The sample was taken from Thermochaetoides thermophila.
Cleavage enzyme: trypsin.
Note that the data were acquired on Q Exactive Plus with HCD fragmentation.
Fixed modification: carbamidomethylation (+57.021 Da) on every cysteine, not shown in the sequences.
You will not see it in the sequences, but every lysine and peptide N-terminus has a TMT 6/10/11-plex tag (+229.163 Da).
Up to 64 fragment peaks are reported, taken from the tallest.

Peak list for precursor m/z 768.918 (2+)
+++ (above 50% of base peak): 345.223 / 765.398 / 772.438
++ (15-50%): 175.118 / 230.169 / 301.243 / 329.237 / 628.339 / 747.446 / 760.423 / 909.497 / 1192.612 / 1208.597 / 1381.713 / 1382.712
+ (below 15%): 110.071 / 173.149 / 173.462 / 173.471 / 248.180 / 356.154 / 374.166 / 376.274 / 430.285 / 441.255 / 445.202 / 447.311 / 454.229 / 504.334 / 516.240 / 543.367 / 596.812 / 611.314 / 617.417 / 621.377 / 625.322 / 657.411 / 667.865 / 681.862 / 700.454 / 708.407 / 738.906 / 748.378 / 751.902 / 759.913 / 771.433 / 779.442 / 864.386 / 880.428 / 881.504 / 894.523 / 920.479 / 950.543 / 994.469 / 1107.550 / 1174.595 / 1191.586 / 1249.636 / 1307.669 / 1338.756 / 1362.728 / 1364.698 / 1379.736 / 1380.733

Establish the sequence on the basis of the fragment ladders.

The neutral mass calculated from the precursor m/z 768.918 and charge 2+ is 1535.821 Da.

The y series goes from the C-terminus, and its starting value is water plus a proton (19.018):
y1 175.118: +156.100 = R
y3 345.223: +170.105 = possibly A + V, or G + L/I (order not shown)
y ion 628.339: +283.116 = possibly P + W (order not shown)
y ion 765.398: +137.059 = H
y ion 880.428: +115.030 = D
y ion 994.469: +114.041 = N
y ion 1107.550: +113.081 = L/I
y ion 1208.597: +101.047 = T
Interval from the last y ion to the full peptide (MH+): 328.23 = V with the terminal +229.16

b ladder as read from the N-terminus, with a proton (1.007) as the base:
b1 329.237: +328.230 = V with the terminal +229.16
b2 430.285: +101.048 = T
b3 543.367: +113.082 = L/I
b4 657.411: +114.044 = N
b5 772.438: +115.027 = D
b6 909.497: +137.059 = H
b ion 1192.612: +283.115 = possibly P + W (order not shown)
b ion 1249.636: +57.024 = G
b ion 1362.728: +113.092 = L/I
MH+ less water exceeds the last b ion by 156.09, corresponding to R

The steps fix VTLNDH<283.115>GLR, where a mass stands for residues that they leave open. Any L could be I.

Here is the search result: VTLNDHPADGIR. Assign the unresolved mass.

PAD weighs 283.117, for the gap of 283.115.
Total: 1535.826 Da calculated, 1535.821 Da from the precursor.

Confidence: near certain
Fragment assignments: y7 = 765.398, b5 = 772.438, y3 = 345.223, tag ion = 230.169, b9 = 1192.612, y11 = 1208.597, b6 = 909.497, b1 = 329.237, y6 = 628.339, y1 = 175.118, a1 = 301.243, p-H2O^2 = 759.913, b2 = 430.285, y9 = 994.469, y10 = 1107.550, a6 = 881.504, b10^2 = 625.322, b4 = 657.411, b11 = 1362.728, y6-NH3 = 611.314, b3 = 543.367, y8 = 880.428, y7-NH3 = 748.378, b11^2 = 681.862, imm(H) = 110.071, b9^2 = 596.812, b9-H2O = 1174.595, internal PADGI = 454.229, b10 = 1249.636